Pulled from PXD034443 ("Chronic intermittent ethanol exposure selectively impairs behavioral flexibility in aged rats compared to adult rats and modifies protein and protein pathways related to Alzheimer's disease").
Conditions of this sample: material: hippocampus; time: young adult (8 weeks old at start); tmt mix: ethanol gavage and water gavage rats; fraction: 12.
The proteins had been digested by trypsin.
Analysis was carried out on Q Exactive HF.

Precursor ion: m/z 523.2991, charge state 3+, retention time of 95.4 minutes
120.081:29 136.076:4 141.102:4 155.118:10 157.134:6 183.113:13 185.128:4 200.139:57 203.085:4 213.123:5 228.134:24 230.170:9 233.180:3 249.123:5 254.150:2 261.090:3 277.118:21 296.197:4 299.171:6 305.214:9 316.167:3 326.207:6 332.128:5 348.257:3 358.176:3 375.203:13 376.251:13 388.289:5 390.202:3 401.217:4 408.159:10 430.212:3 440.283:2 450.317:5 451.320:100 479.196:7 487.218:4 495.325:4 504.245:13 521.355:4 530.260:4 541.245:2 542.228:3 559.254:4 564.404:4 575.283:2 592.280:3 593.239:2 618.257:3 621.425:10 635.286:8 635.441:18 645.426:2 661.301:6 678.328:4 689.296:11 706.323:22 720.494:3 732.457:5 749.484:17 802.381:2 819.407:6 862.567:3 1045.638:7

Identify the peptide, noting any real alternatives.
#1 NLFEMAINLAK(tmtpro): 98%

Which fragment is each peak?
m/z 120.081: F immonium
m/z 157.134: AI-CO internal
m/z 185.128: AI internal
m/z 200.139: a2+
m/z 203.085: MA internal
m/z 228.134: b2+
m/z 249.123: FE-CO internal
m/z 261.090: EM internal
m/z 277.118: FE internal
m/z 299.171: AIN internal
m/z 305.214: intact tag
m/z 316.167: MAI internal
m/z 332.128: EMA internal
m/z 358.176: b3-NH3+
m/z 375.203: b3+
m/z 390.202: LFE internal
m/z 408.159: FEM internal
m/z 430.212: MAIN internal
m/z 451.320: y1+
m/z 479.196: FEMA internal
m/z 487.218: b4-NH3+
m/z 504.245: b4+
m/z 618.257: b5-NH3+
m/z 635.286: b5+
m/z 635.441: y3+
m/z 678.328: a6+
m/z 689.296: b6-NH3+
m/z 706.323: b6+
m/z 732.457: y4-NH3+
m/z 749.484: y4+
m/z 802.381: b7-NH3+
m/z 819.407: b7+
m/z 862.567: y5+

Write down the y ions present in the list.
y1, y3, y4 and y5.

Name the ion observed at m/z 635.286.
The peak at m/z 635.286 is b5+: the first 5 residues (NLFEM), charge 1+.

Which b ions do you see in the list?
b2, b3, b4, b5, b6 and b7.